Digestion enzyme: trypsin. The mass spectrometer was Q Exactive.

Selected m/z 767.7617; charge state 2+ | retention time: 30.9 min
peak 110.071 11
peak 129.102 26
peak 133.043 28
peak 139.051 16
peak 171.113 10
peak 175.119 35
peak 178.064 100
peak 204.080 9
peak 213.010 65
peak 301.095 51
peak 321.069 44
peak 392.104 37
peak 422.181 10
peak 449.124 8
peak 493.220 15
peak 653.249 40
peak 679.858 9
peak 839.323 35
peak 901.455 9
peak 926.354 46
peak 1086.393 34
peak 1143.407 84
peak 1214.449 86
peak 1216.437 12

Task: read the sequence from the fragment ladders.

The precursor appears at m/z 767.7617 with charge 2+; its neutral mass is 1533.509 Da.

In the y series, reading runs from the C-terminus and begins at water plus a proton (19.018):
y1 175.119: +156.101 = R
y3 422.181: +247.062 = maybe C(+57.02) + S; order not shown
y4 493.220: +71.039 = A
y5 653.249: +160.029 = C(+57.02)
y6 839.323: +186.074 = W
y7 926.354: +87.031 = S
y8 1086.393: +160.039 = C(+57.02)
y9 1143.407: +57.014 = G
y10 1214.449: +71.042 = A
From the last y ion up to MH+: 320.07 = a mass that would fit C(+57.02) + C(+57.02)

b fragments, read from the N-terminus, starting with one proton (1.007):
b2 321.069: +320.062 = a mass that would fit C(+57.02) + C(+57.02)
b3 392.104: +71.035 = A
b4 449.124: +57.020 = G

Together the steps give {320.062}AGC(cam)SWC(cam)A{247.062}R, with each open stretch written as its mass.

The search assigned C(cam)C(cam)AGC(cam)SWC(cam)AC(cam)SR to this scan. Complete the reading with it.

C(cam)C(cam) weighs 320.061, for the gap of 320.062.
C(cam)S weighs 247.063, for the gap of 247.062.
Whole peptide: calculated 1533.504 Da, measured 1533.509.

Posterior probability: 99%
Peak identities:
175.119	y1 +R
422.181	y3 +C(cam)S
493.220	y4 +A
653.249	y5 +C(cam)
839.323	y6 +W
926.354	y7 +S
1086.393	y8 +C(cam)
1143.407	y9 +G
1214.449	y10 +A
321.069	b2 +C(cam)C(cam)
392.104	b3 +A
449.124	b4 +G
133.043	a1